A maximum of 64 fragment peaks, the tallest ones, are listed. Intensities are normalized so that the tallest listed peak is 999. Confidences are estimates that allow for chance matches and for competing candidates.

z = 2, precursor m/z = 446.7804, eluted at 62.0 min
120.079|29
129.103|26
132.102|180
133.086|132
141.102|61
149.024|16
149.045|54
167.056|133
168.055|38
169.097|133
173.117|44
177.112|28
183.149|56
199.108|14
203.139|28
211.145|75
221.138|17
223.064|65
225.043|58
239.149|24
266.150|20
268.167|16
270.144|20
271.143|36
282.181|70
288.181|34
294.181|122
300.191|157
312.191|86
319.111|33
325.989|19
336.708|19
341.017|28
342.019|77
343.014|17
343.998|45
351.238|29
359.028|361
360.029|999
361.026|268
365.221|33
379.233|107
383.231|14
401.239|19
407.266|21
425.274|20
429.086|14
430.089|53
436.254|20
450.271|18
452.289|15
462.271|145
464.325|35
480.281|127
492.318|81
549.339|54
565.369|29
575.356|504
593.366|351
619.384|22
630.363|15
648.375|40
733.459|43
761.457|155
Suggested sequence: IPAPITPAL
Conf.: 99%
Other possibilities: none
Modifications: none; Formula: C43H73N9O11; Theoretical neutral mass: 891.5430 Da; Cleavages seen: 7 of 8; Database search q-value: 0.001; Measured neutral mass: 891.546 Da; Residues the ladder does not order: I1-P2
Peak labels:
132.102: y1
203.139: y2
300.191: y3
401.239: y4
211.145: b2
282.181: b3
379.233: b4
492.318: b5
593.366: b6
761.457: b8
383.231: y4-H2O
575.356: b6-H2O
183.149: a2
351.238: a4
464.325: a5
565.369: a6
733.459: a8
266.150: PAP internal
270.144: TPA internal
294.181: PIT-H2O internal
312.191: PIT internal
480.281: PAPIT internal

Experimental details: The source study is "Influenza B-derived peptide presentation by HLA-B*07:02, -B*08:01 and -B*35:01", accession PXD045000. Organism(s): Homo sapiens. Recorded for this sample: strain: C1R.B*35:01; material: B-lymphoblastoid cells; genotype: transfected with HLA-B*35:01; treatment: uninfected; extract: HLA class I peptides immunopurified with W6/32 antibody; fraction: pool 1. No protease digestion was performed before the peptides were measured. Analysis was carried out on Q Exactive.